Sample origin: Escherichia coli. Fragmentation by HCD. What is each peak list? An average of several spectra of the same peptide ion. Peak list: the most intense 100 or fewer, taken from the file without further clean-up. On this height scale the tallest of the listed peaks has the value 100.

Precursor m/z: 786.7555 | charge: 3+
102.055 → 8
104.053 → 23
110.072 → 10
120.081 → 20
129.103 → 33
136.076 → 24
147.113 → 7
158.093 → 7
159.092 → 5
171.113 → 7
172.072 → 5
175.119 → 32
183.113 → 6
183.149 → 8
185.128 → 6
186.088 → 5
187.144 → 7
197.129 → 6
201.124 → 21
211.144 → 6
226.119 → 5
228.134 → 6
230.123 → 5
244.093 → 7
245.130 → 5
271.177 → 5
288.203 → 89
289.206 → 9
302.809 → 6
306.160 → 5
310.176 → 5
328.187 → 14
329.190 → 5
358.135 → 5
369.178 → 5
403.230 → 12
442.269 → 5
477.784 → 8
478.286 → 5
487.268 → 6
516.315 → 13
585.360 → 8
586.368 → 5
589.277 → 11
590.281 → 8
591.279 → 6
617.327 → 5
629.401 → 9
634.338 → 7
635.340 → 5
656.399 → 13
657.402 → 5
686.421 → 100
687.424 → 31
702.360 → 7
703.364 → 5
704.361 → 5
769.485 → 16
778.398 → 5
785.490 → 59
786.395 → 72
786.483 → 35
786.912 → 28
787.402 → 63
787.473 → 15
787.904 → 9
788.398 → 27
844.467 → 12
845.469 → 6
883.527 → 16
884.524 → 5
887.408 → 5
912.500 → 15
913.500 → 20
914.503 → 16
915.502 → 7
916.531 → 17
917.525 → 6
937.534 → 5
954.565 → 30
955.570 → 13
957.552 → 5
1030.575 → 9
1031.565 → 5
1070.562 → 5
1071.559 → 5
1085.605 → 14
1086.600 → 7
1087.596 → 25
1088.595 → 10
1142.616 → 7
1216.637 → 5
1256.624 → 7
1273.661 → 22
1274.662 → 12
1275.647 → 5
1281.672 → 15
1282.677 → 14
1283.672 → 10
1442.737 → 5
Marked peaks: 175.119 = y1, 288.203 = y2, 403.230 = y3, 516.315 = y4, 629.401 = y5, 686.421 = y6, 916.531 = y8, 1030.575 = y9, 1087.596 = y10, 1216.637 = y11, 1273.661 = y12, 585.360 = b5, 656.399 = b6, 769.485 = b7, 883.527 = b8, 442.269 = b8^2, 954.565 = b9, 477.784 = b9^2, 1085.605 = b10, 1442.737 = b14, 158.093 = y1-NH3, 271.177 = y2-NH3, 1070.562 = y10-NH3, 1256.624 = y12-NH3, 937.534 = b9-NH3, 171.113 = internal GL, 172.072 = internal GN, 185.128 = internal AL, 186.088 = internal NA, 228.134 = internal LN, 244.093 = internal GEG, 358.135 = internal GEGN, 102.055 = E immonium, 104.053 = M immonium, 289.206 = y2+i, 478.286 = b9^2+i, 586.368 = b5+i, 657.402 = b6+i, 687.424 = y6+i, 884.524 = b8+i, 917.525 = y8+i, 955.570 = b9+i, 1031.565 = y9+i, 1071.559 = y10-NH3+i, 1086.600 = b10+i, 1088.595 = y10+i, 1274.662 = y12+i, 1275.647 = y12+2i
Peptide: KITLEALNAMGEGNMVGLLDIR
Probability correct: 99%
Calculated mass: 2357.2447 Da | Bonds covered: 16 of 21